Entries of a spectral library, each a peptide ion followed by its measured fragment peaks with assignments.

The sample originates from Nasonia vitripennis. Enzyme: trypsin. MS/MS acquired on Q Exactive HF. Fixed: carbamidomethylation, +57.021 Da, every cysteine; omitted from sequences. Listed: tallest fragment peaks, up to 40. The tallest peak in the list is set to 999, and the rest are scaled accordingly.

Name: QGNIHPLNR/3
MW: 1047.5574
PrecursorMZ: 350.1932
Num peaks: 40
84.0448 470 Q-NH3 immonium
84.0812 315
86.0969 541 L/I immonium
88.0395 58
101.0601 86
101.0713 78 a1
110.0714 993 H immonium
120.0810 141
129.1021 472
130.0865 72
136.0755 58
141.0660 81
147.1125 143
169.0605 128 b2-NH3
171.1490 96
173.1279 98
175.1189 179 y1
195.0760 100
199.1803 78
250.1519 274 y4²⁺
251.1508 58 int. IH
252.6371 78
266.6343 54 b5-H2O²⁺
282.1185 72 b3-H2O
283.1006 100 b3-NH3
289.1607 101 y2
318.6820 211 y5²⁺
323.6748 105
344.1886 88 precursor-H2O³⁺
367.2111 113
380.2143 170
395.2025 198 b4-H2O
402.2478 168 y3
452.2400 62 y8-NH3²⁺
459.2560 145
460.7565 71 y8²⁺
473.3222 106
499.2979 999 y4
503.2806 82
636.3561 108 y5
Conf.: secure

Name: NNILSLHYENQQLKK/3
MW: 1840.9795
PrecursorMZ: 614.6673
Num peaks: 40
129.1021 999 y1-H2O
130.0862 117 y1-NH3
136.0755 407 Y immonium
147.1125 272 y1
173.1283 211 int. LS-CO
175.1185 239
184.0713 315
187.1438 335
195.0402 141
199.1804 143
201.0983 111 a2
201.1225 254 int. LS
212.0662 323 b2-NH3
229.0931 781 b2
229.1182 139
244.0924 120 int. EN
253.0923 117
275.2070 162 y2
280.1283 128
297.1546 158
325.1502 149 b3-NH3
342.1763 284 b3
410.2382 141
469.7149 111
587.2787 149
594.3112 455 y9²⁺
605.8479 342
611.3659 181
651.3491 158
689.3746 115
694.3674 665 y11²⁺
742.3975 123 y12-NH3²⁺
750.9120 840 y12²⁺
807.4583 333 y13²⁺
869.9586 128
887.4904 270 y7
1050.5525 509 y8
1113.5293 136
1187.6143 150 y9
1226.6183 114
Conf.: secure

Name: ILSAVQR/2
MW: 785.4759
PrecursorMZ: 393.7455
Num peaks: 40
70.0658 409
72.0814 386 V immonium
74.0605 43
75.0559 46
84.0450 46 Q-NH3 immonium
84.0813 171
86.0969 999 L/I immonium
102.0556 53
110.0714 100
120.0809 500
129.1023 385
130.0865 95
136.0759 102
143.1179 91 int. AV-CO
147.1127 126
155.0808 63
171.1131 52 int. AV
173.1279 64 int. LS-CO
175.1189 180 y1
197.1284 38
199.1805 375 a2
201.1229 29 int. LS
218.0445 30
227.1754 99 b2
235.1183 40
249.1232 38
258.1456 28 int. SAV
260.1964 43
286.1496 32 y2-NH3
318.1767 33
359.8669 34
376.1947 31
402.2450 41 y3
431.7156 49
473.2802 39 y4
484.3204 50
510.3392 17
516.7708 18
560.3148 437 y5
673.3932 39 y6
Conf.: secure